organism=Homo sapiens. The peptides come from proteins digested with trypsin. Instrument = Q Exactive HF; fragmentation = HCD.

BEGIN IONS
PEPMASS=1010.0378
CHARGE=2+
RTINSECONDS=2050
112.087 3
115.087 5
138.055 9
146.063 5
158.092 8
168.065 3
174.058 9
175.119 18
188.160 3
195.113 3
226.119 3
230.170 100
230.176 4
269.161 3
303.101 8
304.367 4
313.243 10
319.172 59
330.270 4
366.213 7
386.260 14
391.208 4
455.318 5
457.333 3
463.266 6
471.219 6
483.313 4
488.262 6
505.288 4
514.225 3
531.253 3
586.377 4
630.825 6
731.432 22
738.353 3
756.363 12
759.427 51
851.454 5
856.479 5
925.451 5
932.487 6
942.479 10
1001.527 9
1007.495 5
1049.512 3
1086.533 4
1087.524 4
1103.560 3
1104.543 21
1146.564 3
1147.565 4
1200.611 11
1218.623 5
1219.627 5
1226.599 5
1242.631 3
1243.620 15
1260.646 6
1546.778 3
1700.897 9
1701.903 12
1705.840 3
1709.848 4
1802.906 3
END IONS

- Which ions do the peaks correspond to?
  175.119 y1
319.172 y3
531.253 y5
756.363 y7
1260.646 y12
630.825 y12(2+)
174.058 b1
303.101 b2
759.427 b4
856.479 b5
1700.897 b13
158.092 y1-NH3
514.225 y5-NH3
738.353 y7-H2O
1049.512 y10-NH3
1146.564 y11-NH3
1242.631 y12-H2O
1243.620 y12-NH3
146.063 a1
731.432 a4
1001.527 parent-NH3(2+)
195.113 internal PP
226.119 internal PQ
455.318 internal K[TMT6plex]P
457.333 internal VK[TMT6plex]
505.288 internal PPPGR
586.377 internal EVK[TMT6plex]
112.087 imm(R-NH3)
230.170 cleaved tag
1147.565 y11-NH3+i
1701.903 b13+i

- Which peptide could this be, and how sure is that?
  1. [Acetyl]-MEVK[TMT6plex]PPPGRPQPDSGR [near certain]

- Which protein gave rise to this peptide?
  Heterogeneous nuclear ribonucleoprotein A3 (HNRNPA3, P51991), residues 1 to 16.